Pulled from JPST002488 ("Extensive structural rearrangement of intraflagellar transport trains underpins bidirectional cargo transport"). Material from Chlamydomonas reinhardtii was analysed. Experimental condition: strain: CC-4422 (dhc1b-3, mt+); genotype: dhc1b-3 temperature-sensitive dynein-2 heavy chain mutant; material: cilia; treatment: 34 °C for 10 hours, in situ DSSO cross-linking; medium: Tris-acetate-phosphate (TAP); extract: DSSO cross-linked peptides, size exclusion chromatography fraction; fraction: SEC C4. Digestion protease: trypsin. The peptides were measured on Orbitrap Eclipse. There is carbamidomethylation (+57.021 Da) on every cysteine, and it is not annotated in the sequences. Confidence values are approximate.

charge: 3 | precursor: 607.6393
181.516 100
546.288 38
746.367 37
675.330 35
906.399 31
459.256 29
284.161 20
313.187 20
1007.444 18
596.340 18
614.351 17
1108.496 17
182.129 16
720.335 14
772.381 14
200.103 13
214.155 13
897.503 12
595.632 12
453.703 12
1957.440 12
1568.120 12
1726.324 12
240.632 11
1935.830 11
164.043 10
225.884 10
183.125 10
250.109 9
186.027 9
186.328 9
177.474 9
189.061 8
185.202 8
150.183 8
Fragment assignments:
200.103  int AQ
284.161  b3-H2O+
313.187  int LAQ
453.703  y8++
459.256  y4+
546.288  y5+
596.340  b6-H2O+
614.351  b6+
675.330  y6+
746.367  y7+
897.503  b9-H2O+
906.399  y8+
1007.444  y9+
1108.496  y10+
Call: TSLAQLVTTCAESPNTK
Conf.: 99%
Theoretical neutral mass: 1819.8986 Da
Precursor error: -1.4 ppm
Intensity explained: 50%
Backbone bonds with an ion: 8 of 16
Protein match: Dynein heavy chain (CHLRE_01g021950v5, A0A2K3E6A9)
Position in protein: 1469-1485
Order taken from the database: T1-L6, P14-K17